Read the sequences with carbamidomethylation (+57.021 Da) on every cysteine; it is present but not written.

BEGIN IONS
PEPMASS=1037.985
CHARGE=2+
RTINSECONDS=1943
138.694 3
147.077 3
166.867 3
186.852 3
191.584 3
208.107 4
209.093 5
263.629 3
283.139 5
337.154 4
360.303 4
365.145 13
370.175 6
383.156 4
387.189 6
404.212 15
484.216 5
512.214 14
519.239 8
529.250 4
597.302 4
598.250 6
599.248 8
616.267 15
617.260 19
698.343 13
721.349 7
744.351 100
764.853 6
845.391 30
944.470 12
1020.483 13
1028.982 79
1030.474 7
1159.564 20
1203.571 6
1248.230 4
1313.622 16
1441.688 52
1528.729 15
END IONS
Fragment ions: 208.11 -> b2-H2O | 209.09 -> b2-NH3 | 283.14 -> internal PGQ | 383.16 -> b4-NH3 | 387.19 -> y3-NH3 | 404.21 -> y3 | 519.24 -> y4 | 529.25 -> b5-H2O | 597.30 -> internal PGQSQV | 598.25 -> internal PQDQE | 616.27 -> b6-H2O | 617.26 -> b6-NH3 | 721.35 -> y13^2 | 744.35 -> y6 | 764.85 -> y14^2 | 845.39 -> y7 | 944.47 -> y8 | 1028.98 -> precursor-H2O^2 | 1159.56 -> y10 | 1313.62 -> b13-H2O | 1441.69 -> y13 | 1528.73 -> y14
Call: QPSSFSPGQSQVTPQDQEK
Estimated probability: 90%
Competing matches: none
Modified residues: none
Theoretical neutral mass: 2073.9603 Da
Matched intensity: 79%
Backbone bonds with an ion: 8 of 18
Protein match: Cleavage stimulation factor subunit 2 tau variant (CSTF2T, Q9H0L4)
Protein positions: 558-576
Species: Homo sapiens

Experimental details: The sample was prepared from Homo sapiens. The data were collected using HCD fragmentation.